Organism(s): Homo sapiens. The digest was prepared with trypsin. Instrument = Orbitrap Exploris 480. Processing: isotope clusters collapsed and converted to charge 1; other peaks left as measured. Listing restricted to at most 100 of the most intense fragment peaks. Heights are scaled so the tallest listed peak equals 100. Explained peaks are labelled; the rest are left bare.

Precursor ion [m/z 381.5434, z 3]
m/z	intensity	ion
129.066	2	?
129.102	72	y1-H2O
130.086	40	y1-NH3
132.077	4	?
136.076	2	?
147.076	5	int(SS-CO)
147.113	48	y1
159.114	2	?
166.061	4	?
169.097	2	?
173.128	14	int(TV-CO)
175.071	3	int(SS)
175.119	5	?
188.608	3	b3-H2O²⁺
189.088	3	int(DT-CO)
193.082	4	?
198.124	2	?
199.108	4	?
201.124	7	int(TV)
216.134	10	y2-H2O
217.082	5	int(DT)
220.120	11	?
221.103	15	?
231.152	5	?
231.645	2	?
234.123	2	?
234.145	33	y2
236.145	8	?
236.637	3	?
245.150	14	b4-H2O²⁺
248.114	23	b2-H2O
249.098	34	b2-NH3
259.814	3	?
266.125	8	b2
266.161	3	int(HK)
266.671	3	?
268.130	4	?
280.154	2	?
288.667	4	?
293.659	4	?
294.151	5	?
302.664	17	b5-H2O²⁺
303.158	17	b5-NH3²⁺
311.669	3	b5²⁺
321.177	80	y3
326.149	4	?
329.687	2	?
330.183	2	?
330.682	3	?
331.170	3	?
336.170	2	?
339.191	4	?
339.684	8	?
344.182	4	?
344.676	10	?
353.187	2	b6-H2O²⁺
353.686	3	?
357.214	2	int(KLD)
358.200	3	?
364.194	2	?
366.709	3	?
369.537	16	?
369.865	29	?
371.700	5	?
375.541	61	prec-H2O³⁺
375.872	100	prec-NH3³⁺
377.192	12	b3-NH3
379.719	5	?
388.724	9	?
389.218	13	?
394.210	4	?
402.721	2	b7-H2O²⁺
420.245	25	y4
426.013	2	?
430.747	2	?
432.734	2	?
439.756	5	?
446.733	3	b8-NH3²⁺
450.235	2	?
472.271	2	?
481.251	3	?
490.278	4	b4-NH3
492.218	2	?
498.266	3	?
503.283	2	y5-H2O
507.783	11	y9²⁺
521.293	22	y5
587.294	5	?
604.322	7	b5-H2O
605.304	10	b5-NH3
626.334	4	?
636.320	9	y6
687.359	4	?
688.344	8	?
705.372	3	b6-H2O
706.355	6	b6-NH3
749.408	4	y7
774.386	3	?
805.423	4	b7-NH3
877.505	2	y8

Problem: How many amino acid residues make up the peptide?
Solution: Length: 10 residues.

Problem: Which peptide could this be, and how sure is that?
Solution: QHKLDTVSSK
Match confidence: 0.99

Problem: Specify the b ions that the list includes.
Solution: b2 and b5.

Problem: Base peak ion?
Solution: m/z 375.872 is assigned as prec-NH3³⁺, that is, the whole peptide after loss of ammonia.

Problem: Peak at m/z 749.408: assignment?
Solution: At m/z 749.408: y7, corresponding to the last 7 residues (LDTVSSK), charge 1+.